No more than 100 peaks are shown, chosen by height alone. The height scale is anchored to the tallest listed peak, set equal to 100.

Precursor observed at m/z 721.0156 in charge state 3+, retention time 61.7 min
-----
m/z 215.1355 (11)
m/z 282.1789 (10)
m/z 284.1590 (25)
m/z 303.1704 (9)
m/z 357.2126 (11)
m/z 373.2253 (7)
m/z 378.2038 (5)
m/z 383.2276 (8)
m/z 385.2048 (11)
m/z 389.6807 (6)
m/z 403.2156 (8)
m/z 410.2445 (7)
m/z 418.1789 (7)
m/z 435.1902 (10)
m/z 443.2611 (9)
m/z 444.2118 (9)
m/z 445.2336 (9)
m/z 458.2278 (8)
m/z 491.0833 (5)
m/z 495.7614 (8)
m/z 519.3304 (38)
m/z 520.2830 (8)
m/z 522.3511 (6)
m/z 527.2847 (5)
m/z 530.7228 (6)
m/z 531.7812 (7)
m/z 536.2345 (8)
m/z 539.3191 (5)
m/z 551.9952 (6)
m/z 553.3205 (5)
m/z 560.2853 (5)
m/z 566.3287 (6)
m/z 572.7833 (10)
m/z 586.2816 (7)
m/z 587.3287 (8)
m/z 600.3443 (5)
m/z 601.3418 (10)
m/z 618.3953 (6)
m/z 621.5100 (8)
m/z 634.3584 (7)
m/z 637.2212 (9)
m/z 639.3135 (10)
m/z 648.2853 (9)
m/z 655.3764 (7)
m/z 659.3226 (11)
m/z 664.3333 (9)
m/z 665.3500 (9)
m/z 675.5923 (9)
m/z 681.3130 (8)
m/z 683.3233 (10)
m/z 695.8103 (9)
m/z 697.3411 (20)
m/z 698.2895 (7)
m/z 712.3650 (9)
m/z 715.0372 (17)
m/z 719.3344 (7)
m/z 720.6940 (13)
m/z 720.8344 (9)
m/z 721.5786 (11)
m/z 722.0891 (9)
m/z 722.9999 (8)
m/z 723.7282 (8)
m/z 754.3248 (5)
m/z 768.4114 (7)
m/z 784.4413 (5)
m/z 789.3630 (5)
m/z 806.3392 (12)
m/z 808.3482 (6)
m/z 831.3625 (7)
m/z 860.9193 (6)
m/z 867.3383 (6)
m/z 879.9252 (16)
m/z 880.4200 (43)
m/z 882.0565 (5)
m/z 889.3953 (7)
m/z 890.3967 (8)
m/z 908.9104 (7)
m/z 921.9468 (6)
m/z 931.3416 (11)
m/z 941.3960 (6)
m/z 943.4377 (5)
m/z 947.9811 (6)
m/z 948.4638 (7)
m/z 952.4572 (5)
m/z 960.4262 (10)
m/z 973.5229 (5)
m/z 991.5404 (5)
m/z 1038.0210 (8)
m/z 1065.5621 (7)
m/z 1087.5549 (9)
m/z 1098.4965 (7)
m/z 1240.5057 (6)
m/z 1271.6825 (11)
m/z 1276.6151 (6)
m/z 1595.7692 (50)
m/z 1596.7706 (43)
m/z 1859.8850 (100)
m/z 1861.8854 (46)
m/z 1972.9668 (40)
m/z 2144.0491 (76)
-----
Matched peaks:
1859.8850 y16
1595.7692 y14
1596.7706 y14 iso1
1972.9668 y17
519.3304 y4
284.1590 b3-H2O
879.9252 y15++
385.2048 b4-H2O
435.1902 internal-YGDV
712.3650 y12++
403.2156 b4
410.2445 y7++
373.2253 internal-PFK
531.7812 y9++
618.3953 y5
921.9468 y16-NH3++
378.2038 internal-LTY
First choice: STLTYGDVDFDQSNVPFKK
Confidence: very strong, 99%
PTMs: none | Calculated mass: 2160.0375 Da | Precursor mass error: -5.8 ppm | Bonds covered: 9 of 18 | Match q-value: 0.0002 | From protein: DUF4258 domain-containing protein (SAMN05444388_11075, A0A1M5SPK0) | Protein positions: 71-89 | Neutral mass: 2160.025 Da

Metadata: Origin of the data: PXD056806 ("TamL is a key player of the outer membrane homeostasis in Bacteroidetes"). In terms of species, the sample is from Flavobacterium johnsoniae. Digested with trypsin. What were the spectra measured on? timsTOF Pro.